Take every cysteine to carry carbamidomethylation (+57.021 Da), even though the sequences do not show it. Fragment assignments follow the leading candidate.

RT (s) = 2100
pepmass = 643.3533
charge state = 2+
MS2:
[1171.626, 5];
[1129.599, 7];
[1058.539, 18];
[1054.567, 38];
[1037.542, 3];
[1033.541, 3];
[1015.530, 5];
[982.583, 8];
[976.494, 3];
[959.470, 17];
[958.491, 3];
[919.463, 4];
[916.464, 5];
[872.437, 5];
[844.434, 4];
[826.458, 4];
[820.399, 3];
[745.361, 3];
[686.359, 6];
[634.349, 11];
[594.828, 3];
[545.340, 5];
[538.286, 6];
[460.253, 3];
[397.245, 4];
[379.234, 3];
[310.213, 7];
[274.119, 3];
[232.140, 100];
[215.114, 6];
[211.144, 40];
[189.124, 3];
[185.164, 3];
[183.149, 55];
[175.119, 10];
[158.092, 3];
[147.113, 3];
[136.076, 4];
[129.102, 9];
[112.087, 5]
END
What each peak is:
| m/z | ion |
|---|---|
| 175.12 | y_1 |
| 232.14 | y_2 |
| 460.25 | y_4 |
| 976.49 | y_8 |
| 538.29 | y_9++ |
| 594.83 | y_10++ |
| 211.14 | b_2 |
| 310.21 | b_3 |
| 397.25 | b_4 |
| 826.46 | b_7 |
| 1054.57 | b_9 |
| 158.09 | y_1-NH3 |
| 215.11 | y_2-NH3 |
| 686.36 | y_6-NH3 |
| 872.44 | y_7-NH3 |
| 958.49 | y_8-H2O |
| 959.47 | y_8-NH3 |
| 1058.54 | y_9-NH3 |
| 1171.63 | y_10-NH3 |
| 379.23 | b_4-H2O |
| 1037.54 | b_9-NH3 |
| 183.15 | a_2 |
| 634.35 | prec-H2O++ |
| 274.12 | SW internal |
| 112.09 | Imm-R-NH3 |
Shortlist: {"PIVSWSRLDGR": 0.99}
Modifications: none; Chemical formula: C57H92N18O16; Calculated mass: 1284.6939 Da; Precursor error: -1.4 ppm; Explained intensity: 84%

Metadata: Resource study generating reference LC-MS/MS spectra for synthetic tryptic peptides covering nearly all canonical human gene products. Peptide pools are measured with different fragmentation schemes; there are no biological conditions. Ions fragmented via HCD. These are synthetic peptides, not a digest.